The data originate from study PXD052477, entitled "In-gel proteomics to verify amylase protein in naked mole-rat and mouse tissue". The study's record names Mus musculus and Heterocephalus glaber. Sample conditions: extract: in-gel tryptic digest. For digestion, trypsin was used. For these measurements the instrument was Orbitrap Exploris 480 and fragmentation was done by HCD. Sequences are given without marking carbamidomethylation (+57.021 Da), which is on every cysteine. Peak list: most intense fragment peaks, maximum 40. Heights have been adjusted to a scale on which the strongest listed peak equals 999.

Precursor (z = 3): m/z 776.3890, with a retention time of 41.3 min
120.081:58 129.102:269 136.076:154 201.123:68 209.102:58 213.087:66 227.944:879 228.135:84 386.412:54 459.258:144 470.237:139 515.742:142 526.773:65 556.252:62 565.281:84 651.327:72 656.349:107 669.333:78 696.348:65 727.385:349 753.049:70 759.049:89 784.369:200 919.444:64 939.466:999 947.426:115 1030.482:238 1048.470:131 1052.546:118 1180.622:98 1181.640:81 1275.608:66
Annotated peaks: y7 656.349; y8 +A 727.385; y10 +PD 939.466; y10^2 470.237; y11 +L 1052.546; y11^2 526.773; y12 +Q 1180.622; b2 +AH 209.102; b5 +M(ox)VT 556.252; b6 +L 669.333; b7 +D 784.369; b8 +Y 947.426; b9 +T 1048.470; b11 +VQ 1275.608; b6-H2O 651.327; b9-H2O 1030.482; b9-H2O^2 515.742; b10-H2O^2 565.281; int. VT 201.123; int. PD 213.087; int. VQ 228.135; Imm-Y 136.076
Proposed peptides:
* AHM(ox)VTLDYTVQLPDAGQAGAPR (0.99)
Modified residues: oxidation on M3
Chemical formula: C100H159N29O33S
Mass error: +3.3 ppm
Bonds covered: 11 of 21
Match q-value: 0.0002
Measured neutral mass: 2326.145 Da